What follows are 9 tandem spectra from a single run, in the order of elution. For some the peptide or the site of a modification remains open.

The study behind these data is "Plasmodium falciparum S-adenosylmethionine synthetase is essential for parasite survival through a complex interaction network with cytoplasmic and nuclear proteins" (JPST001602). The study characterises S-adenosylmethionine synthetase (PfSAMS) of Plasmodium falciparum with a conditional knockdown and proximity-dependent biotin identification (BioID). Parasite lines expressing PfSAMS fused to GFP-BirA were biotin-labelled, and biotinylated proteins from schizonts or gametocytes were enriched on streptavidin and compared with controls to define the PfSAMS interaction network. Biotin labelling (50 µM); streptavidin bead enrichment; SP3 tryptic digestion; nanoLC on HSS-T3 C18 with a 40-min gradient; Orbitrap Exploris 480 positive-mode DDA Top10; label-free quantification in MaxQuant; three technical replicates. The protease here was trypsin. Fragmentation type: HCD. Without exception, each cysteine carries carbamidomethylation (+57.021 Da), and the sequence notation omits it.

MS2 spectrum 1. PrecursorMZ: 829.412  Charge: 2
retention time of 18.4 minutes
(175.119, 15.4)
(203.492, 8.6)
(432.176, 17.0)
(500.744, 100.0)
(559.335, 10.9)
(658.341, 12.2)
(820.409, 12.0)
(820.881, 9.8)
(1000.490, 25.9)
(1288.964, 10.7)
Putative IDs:
#1 ILTNTDPNDDVERR - uncertain, 60%
Marked peaks: 500.744 y8++ | 1000.490 y8 | 432.176 int TNTD | 175.119 y1 | 658.341 b6 | 820.409 prec-H2O++ | 559.335 y4

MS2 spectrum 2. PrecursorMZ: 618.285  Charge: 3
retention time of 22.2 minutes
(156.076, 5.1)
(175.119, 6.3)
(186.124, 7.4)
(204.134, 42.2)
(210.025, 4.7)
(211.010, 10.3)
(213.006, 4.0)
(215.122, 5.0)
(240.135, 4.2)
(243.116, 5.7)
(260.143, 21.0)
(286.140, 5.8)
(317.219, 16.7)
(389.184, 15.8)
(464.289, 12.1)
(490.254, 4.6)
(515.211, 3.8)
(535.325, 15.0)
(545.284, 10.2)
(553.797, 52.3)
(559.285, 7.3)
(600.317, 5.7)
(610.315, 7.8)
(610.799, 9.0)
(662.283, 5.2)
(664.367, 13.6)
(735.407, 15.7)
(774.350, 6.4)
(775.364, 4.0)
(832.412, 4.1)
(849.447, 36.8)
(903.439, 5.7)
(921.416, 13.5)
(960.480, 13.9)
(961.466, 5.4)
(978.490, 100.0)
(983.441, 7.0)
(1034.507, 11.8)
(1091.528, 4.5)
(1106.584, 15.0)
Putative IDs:
#1 SDQTFYKYNTDDISR - uncertain, 60%
Marked peaks: 983.441 y8 | 175.119 y1 | 490.254 y4

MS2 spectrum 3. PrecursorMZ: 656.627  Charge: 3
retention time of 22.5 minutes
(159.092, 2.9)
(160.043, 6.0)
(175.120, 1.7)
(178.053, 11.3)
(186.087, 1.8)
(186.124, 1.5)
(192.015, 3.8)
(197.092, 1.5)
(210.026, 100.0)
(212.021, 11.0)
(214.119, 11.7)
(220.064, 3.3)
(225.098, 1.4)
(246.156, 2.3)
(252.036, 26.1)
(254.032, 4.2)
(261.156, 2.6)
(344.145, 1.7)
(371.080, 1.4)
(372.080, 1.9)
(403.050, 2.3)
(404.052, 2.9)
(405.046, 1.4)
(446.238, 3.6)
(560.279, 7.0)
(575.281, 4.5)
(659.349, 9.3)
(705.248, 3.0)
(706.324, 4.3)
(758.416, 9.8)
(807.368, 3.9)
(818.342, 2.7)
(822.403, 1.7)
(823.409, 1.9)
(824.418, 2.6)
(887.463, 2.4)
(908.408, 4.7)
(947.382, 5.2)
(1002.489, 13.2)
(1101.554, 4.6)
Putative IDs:
#1 ADCKDDIEITTMEGQNK - probable, 90%
Explained intensity: 12%
Marked peaks: 947.382 b8 | 908.408 y8 | 575.281 y5 | 706.324 y6 | 807.368 y7 | 446.238 y4 | 705.248 b6 | 818.342 b7 | 261.156 y2

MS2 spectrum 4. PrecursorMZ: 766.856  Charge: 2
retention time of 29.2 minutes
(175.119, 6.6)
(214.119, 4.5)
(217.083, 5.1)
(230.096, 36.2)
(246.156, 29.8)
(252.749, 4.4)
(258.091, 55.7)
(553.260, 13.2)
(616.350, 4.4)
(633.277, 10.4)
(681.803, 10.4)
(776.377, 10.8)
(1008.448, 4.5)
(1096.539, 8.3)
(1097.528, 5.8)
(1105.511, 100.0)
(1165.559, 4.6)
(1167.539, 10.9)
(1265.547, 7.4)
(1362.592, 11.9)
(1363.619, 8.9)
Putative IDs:
#1 GIPCPTMCAALDAR - secure, 99%
Explained intensity: 85%
Marked peaks: 1105.511 y10 | 258.091 int PC | 230.096 int PC-CO | 246.156 y2 | 553.260 y10++ | 1362.592 y12 | 776.377 y7 | 681.803 y12++ | 633.277 y11++ | 1265.547 y11 | 175.119 y1 | 1008.448 y9 | 616.350 y6

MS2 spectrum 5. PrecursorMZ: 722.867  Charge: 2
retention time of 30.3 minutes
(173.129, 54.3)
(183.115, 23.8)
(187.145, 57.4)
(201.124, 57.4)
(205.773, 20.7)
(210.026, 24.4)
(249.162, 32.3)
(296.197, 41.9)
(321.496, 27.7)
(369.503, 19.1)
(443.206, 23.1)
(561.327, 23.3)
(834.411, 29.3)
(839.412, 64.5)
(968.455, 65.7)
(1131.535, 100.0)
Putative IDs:
#1 VTIYEYDVDLSK - probable, 90%
Explained intensity: 65%
Marked peaks: 1131.535 y9 | 968.455 y8 | 839.412 y7 | 201.124 b2 | 173.129 a2 | 296.197 b3-H2O | 183.115 b2-H2O | 561.327 y5

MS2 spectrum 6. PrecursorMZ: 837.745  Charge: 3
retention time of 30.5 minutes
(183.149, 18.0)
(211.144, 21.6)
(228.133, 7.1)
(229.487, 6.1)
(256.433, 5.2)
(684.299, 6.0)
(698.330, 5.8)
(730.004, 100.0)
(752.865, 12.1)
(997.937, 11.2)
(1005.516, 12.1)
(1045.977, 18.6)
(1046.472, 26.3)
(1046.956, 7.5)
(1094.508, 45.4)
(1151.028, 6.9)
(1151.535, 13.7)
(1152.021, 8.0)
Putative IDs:
#1 IPLPPSWTDNPRDSGEGDTTSLR - uncertain, 60%
Marked peaks: 730.004 y20+++ | 1094.508 y20++ | 1046.472 y19++ isotope | 211.144 b2 | 1045.977 y19++ | 183.149 a2 | 1151.535 y21++ isotope | 752.865 y14++ | 1151.028 y21++ | 684.299 int PPSWTD

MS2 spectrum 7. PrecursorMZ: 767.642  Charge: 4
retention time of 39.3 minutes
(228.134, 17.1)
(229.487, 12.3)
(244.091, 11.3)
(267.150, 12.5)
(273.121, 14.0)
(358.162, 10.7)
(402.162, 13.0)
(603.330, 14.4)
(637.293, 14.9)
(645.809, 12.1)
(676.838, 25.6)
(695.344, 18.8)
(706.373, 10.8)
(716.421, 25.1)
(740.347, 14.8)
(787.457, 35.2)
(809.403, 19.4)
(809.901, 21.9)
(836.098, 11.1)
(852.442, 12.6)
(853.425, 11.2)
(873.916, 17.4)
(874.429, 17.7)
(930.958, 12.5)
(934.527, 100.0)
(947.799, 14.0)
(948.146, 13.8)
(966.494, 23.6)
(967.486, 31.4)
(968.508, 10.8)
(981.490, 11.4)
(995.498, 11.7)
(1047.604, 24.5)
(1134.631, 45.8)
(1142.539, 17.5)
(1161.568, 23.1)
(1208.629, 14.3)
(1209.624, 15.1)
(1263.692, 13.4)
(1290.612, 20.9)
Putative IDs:
#1 NLSVVHSTQIEIEDIVEGHNFSETLTR - probable, 90%
Explained intensity: 35%
Marked peaks: 967.486 y8 | 966.494 b9 | 1161.568 y10 | 809.901 y14++ isotope | 1290.612 y11 | 809.403 y14++ | 695.344 y12++ | 873.916 y15++ | 228.134 b2 | 1209.624 b11 isotope | 637.293 y11-NH3++ | 1208.629 b11 | 645.809 y11++ | 706.373 y6 | 358.162 int IED

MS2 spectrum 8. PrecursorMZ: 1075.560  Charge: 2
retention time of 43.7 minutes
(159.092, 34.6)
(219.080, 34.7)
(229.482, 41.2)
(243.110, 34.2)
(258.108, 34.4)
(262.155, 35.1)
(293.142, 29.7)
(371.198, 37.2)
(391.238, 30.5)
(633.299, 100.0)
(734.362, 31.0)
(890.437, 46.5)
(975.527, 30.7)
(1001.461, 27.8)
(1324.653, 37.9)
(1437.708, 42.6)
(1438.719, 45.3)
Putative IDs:
#1 QEIQTILDYAQIDDLPFK - probable, 90%
Explained intensity: 43%
Marked peaks: 1438.719 y12 isotope | 1437.708 y12 | 1324.653 y11 | 371.198 b3 | 258.108 b2 | 734.362 y6 | 975.527 y8 | 391.238 y3

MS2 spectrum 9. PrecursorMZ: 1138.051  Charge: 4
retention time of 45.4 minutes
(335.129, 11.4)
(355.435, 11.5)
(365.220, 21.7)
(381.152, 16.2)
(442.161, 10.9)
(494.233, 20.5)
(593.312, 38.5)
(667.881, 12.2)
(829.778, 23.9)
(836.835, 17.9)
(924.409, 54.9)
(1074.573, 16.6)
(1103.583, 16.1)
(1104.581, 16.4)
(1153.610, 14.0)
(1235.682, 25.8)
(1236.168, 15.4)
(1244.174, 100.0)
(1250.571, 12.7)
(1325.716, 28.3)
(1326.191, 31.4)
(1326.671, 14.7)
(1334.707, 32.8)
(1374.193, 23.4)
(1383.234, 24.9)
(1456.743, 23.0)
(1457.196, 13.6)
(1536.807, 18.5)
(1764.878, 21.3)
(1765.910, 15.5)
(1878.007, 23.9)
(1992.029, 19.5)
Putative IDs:
#1 NEHLVSEDPNDDCFINYPLATINLDISDPYKEISEDLIK - probable, 90%
Explained intensity: 66%
Marked peaks: 1244.174 y22++ | 924.409 b8 | 593.312 b5 | 1334.707 y11 | 1325.716 y23++ | 1235.682 y22-NH3++ | 1878.007 y16 | 829.778 y22+++ | 1374.193 y24-NH3++ | 1764.878 y15 | 494.233 b4 | 1992.029 y17 | 1536.807 y13 | 836.835 b14++ | 381.152 b3 | 1103.583 y19++ | 442.161 int DPND